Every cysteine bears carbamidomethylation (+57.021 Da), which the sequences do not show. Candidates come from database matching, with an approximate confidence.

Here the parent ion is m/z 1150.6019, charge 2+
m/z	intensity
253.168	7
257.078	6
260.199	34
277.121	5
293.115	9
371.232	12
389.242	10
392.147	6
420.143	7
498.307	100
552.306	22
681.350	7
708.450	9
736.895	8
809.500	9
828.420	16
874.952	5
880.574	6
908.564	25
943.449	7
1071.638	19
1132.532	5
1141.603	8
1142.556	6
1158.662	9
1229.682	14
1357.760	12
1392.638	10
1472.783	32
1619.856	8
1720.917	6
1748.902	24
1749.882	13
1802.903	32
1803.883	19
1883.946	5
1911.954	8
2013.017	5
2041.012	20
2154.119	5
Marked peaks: y2 at 260.199, y3 at 389.242, y4 at 552.306, y5 at 681.350, y6 at 828.420, y7 at 943.449, y9 at 1142.556, y11 at 1392.638, y15 at 1802.903, b4 at 498.307, b6 at 708.450, b7 at 809.500, b8 at 908.564, b9 at 1071.638, b10 at 1158.662, b12 at 1357.760, b13 at 1472.783, b13++ at 736.895, b14 at 1619.856, b15 at 1748.902, b15++ at 874.952, b16 at 1911.954, b17 at 2041.012, y3-H2O at 371.232, y17-H2O at 2013.017, b2-NH3 at 253.168, a8 at 880.574, parent-H2O++ at 1141.603, int FE at 277.121, int EY at 293.115, int DFE at 392.147
Assignment: LRLDPLTVYSAQDFEYELK
Conf.: firm
Other possibilities: none
Mods: none; Theoretical neutral mass: 2299.1736 Da; Mass error: +6.8 ppm; Cleavages seen: 12 of 18; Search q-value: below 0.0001; Protein's organism: Bombyx mori; Neutral mass: 2299.189 Da

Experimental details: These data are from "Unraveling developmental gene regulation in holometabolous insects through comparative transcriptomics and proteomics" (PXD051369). Sample origin: Bombyx mori. Conditions of this sample: material: whole animal; time: egg, freshly laid (white); stage: egg. The proteins were cleaved with trypsin. Spectra were recorded on Orbitrap Exploris 480 using HCD fragmentation.